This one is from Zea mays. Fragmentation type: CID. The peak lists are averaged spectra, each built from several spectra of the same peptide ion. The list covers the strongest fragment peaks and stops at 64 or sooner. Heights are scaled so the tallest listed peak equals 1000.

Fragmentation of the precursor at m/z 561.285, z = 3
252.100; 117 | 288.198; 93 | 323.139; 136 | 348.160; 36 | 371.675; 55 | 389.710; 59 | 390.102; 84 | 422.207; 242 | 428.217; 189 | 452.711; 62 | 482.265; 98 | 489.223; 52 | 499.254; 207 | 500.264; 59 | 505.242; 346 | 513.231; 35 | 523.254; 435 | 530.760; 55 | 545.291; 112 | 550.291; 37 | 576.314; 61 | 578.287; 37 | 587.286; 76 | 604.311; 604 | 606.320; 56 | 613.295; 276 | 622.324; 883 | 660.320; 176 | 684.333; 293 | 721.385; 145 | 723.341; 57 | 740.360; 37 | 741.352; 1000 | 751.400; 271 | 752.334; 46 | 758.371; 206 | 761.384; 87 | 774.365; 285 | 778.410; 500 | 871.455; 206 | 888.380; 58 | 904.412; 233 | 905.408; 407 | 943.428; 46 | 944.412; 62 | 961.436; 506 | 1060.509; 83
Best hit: NHAVTVVGYGANASGHK
Match probability: 0.99
PTMs: none; Elemental formula: C72H112N24O23; Explained intensity: 73%
Marked peaks: 252.100: b2; 323.139: b3; 389.710: b8++; 422.207: b4; 428.217: y4; 452.711: y9++; 499.254: y5; 500.264: y5 isotope; 505.242: b5-H2O; 523.254: b5; 530.760: y11++; 604.311: b6-H2O; 613.295: y6; 622.324: b6; 684.333: y7; 721.385: b7; 723.341: y8-H2O; 741.352: y8; 761.384: b8-NH3; 778.410: b8; 904.412: y9; 943.428: y10-H2O; 944.412: y10-NH3; 961.436: y10; 1060.509: y11